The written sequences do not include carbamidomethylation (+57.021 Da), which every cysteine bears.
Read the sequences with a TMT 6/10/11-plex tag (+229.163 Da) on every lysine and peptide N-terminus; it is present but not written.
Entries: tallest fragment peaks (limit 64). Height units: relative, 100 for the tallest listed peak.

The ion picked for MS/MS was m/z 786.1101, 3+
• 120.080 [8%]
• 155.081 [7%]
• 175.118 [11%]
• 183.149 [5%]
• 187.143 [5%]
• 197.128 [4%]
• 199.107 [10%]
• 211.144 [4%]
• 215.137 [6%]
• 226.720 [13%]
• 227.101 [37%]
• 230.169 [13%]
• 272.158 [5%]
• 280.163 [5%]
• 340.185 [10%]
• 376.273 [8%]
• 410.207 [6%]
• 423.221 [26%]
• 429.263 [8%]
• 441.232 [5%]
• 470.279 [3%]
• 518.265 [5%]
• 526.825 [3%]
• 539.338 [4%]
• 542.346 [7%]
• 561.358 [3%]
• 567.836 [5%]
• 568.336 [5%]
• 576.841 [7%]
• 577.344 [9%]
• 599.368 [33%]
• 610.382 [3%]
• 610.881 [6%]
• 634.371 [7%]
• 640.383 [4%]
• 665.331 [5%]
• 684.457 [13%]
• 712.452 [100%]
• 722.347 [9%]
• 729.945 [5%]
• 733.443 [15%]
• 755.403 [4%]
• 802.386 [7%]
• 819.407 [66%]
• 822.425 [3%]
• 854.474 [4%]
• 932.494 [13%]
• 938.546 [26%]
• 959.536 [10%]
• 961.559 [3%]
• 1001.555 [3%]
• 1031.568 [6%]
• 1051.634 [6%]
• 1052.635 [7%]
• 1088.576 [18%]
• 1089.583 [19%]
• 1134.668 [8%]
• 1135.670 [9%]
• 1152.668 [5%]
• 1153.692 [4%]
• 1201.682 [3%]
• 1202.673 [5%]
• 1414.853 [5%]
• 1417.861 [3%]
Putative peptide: YAIGVPEPLSVFVDTYK
Probability correct: 90%
Formula: C107[13C]8H176N20[15N]2O30
Calculated monoisotopic mass: 2355.3132 Da
Precursor mass error: -2.0 ppm
Explained intensity: 13%
Bonds covered: 10 of 16
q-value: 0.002
Fragment assignments: imm F (120.08), cleaved tag (230.17), y1 (376.27), y2 (539.34), b3 (577.34), b4 (634.37), y3 (640.38), b5 (733.44), y4 (755.40), y5 (854.47), b7 (959.54), y6 (1001.56)

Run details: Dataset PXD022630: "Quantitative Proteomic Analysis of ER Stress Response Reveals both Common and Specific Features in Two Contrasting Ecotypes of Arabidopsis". The sample originates from Arabidopsis thaliana. Experimental condition: material: whole seedlings. Protease used: trypsin. Run on Q Exactive, fragmented with HCD.